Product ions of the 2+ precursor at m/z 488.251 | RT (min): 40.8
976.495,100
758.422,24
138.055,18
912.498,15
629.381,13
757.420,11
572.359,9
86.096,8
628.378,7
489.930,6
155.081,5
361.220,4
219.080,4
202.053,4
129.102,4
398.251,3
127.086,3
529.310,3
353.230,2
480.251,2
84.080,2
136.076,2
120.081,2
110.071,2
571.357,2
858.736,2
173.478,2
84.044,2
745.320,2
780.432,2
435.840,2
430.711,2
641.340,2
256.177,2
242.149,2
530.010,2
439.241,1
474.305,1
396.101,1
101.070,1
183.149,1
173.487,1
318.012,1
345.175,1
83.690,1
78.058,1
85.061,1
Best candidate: AM[Oxidation]EGPLSRV, probability 90%
Molecular formula: C40H70N12O14S | Theoretical neutral mass: 974.4855 Da | Intensity explained: 16% | Bond coverage: 5 of 8 | Protein's organism: Homo sapiens | Precursor neutral mass: 974.487 Da | Order not fixed by the main ion series: A1-M2, S7-V9
Ions assigned: imm E-H2O (84.04); imm L/I (86.10); b(2)-CH4SO (155.08); b(2) (219.08); y(2)-H2O (256.18); y(3) (361.22); y(4) (474.31); y(5) (571.36); y(6) (628.38); y(7) (757.42)

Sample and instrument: Species sampled: Homo sapiens. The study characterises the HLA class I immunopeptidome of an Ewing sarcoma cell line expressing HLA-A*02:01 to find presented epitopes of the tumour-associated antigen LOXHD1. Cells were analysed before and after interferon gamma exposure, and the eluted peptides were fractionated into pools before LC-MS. Recorded for this sample: run type: fraction series; strain: SK-N-MC expressing HLA-A*02:01; material: cells; health: Ewing sarcoma; treatment: untreated; extract: HLA class I peptides (bb7.2 immunoprecipitation); fraction: 10. Protease digestion: not performed. Spectra from Orbitrap Fusion.